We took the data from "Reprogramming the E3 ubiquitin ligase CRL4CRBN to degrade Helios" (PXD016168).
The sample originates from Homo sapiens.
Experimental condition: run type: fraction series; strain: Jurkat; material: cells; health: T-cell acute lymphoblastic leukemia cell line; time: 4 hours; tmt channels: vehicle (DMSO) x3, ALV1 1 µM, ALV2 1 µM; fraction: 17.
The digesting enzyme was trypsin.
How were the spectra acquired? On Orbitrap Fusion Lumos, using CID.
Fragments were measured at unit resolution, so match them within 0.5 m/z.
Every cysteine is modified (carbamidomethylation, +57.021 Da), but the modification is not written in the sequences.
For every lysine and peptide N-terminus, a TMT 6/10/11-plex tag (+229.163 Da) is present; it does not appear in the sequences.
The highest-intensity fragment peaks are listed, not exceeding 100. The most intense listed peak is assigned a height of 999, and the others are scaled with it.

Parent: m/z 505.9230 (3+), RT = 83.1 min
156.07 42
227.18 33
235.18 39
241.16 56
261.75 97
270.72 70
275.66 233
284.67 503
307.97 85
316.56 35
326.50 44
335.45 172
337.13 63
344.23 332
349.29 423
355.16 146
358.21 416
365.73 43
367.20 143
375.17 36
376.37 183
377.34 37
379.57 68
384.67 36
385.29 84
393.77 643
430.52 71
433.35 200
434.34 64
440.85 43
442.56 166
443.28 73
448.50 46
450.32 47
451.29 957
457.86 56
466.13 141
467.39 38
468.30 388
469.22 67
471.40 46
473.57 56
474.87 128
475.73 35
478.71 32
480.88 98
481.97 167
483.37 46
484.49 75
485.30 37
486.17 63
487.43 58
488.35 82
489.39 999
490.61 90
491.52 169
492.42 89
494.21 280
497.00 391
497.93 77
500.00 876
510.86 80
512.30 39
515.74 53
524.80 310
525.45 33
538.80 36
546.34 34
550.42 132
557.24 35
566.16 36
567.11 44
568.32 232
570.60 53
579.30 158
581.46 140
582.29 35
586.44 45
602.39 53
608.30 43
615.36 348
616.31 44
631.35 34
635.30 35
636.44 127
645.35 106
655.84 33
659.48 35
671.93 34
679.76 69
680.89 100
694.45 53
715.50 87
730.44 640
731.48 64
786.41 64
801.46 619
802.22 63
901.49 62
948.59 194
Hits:
#1 HNSFADFLQAH, secure, 99%
Modified residues: only the fixed ones; Theoretical neutral mass: 1514.7469 Da; Explained intensity: 52%; Cleavages seen: 9 of 10; Source protein: E3 ubiquitin-protein ligase RNF213 (RNF213, Q63HN8); Protein positions: 3293-3303; Taxon: Homo sapiens; Cleavage: one end was not made by the enzyme; Residues the ladder does not order: N2-S3
Fragment ions: 156.07 [y1] | 227.18 [y2] | 284.67 [b3 2+] | 355.16 [y3] | 358.21 [b4 2+] | 365.73 [y6 2+] | 367.20 [b1] | 393.77 [b5 2+] | 450.32 [y4-H2O] | 451.29 [b6 2+] | 468.30 [y4] | 469.22 [y4 isotope] | 474.87 [y8 2+] | 500.00 [p-H2O 3+] | 524.80 [b7 2+] | 550.42 [b3-H2O] | 568.32 [b3] | 581.46 [b8 2+] | 615.36 [y5] | 616.31 [y5 isotope] | 636.44 [b9-H2O 2+] | 645.35 [b9 2+] | 680.89 [b10 2+] | 715.50 [b4] | 730.44 [y6] | 731.48 [y6 isotope] | 786.41 [b5] | 801.46 [y7] | 901.49 [b6] | 948.59 [y8]